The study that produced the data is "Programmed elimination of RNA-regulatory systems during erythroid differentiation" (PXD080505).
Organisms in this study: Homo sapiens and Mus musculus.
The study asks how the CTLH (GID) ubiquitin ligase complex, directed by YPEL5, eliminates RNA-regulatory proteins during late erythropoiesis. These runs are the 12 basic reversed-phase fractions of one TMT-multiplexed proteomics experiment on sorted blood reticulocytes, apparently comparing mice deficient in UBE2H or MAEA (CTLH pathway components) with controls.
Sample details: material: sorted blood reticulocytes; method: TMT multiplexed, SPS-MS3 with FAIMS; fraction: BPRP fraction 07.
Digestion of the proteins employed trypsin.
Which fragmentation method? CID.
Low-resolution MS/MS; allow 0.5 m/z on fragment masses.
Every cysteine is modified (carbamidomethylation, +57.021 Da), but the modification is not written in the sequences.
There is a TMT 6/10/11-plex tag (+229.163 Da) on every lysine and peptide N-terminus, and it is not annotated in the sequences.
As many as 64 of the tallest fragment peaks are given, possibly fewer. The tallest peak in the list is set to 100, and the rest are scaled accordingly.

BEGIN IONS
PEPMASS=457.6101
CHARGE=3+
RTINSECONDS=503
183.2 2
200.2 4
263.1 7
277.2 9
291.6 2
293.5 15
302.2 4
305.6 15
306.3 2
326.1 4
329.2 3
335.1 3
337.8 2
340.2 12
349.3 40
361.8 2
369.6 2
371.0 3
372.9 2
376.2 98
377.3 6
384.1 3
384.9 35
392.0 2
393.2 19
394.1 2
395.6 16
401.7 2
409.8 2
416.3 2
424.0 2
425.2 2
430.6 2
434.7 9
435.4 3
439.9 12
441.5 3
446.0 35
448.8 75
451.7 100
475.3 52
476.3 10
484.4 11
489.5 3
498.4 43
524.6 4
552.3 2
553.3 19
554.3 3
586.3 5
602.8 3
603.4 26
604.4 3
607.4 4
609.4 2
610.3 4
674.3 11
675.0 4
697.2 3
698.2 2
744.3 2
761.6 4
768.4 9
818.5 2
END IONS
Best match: SSAQAAHIK (0.95)
PTMs: only the fixed ones | Theoretical neutral mass: 1369.8083 Da | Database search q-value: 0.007 | Protein match: Carboxypeptidase D (Cpd, O89001) | Taxon: Mus musculus | Measured neutral mass: 1369.808 Da
Identified fragments: 302.2: b4++, 337.8: b5++, 349.3: y4++, 376.2: y1+ or a2+, 384.9: y5++, 448.8: y6++, 451.7: prec-H2O+++, 475.3: b3+, 476.3: b3+ 13C, 484.4: y7++, 498.4: b8++, 603.4: b4+, 604.4: b4+ 13C, 609.4: y3-NH3+, 674.3: b5+, 768.4: y5+